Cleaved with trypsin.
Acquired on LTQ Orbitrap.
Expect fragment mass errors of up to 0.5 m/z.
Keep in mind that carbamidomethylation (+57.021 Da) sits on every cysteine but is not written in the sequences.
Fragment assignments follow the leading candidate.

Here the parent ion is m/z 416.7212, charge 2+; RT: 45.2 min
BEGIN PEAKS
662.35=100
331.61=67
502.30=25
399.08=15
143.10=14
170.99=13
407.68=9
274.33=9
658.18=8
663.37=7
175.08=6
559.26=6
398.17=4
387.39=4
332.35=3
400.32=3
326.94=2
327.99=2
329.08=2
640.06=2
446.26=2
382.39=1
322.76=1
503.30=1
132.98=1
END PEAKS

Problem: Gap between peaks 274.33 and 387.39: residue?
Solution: A residue mass of 113.08, that of leucine or isoleucine (L/I), matches the observed gap of 113.06.

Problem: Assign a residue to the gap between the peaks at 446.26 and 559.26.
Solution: The spacing of 113.00 matches leucine or isoleucine (L/I), whose residue mass is 113.08.

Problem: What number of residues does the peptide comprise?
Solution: 7 residues long.

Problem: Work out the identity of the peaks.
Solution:
ion	m/z
y1	175.08
y2	274.33
y3	387.39
y4	502.30
y5	662.35
y5^2	331.61
b2	170.99
b4	446.26
b5	559.26
b6	658.18
a2	143.10
parent-18^2	407.68
y4 isotope	503.30
y5 isotope	663.37

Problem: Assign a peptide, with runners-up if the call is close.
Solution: {"GICDIVR": 0.99}

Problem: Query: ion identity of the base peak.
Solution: The peak at m/z 662.35 comes from y5, that is, the last 5 residues (CDIVR), charge 1+.

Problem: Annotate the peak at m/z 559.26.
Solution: Ion: b5. m/z: 559.26. Corresponds to the first 5 residues (GICDI), charge 1+.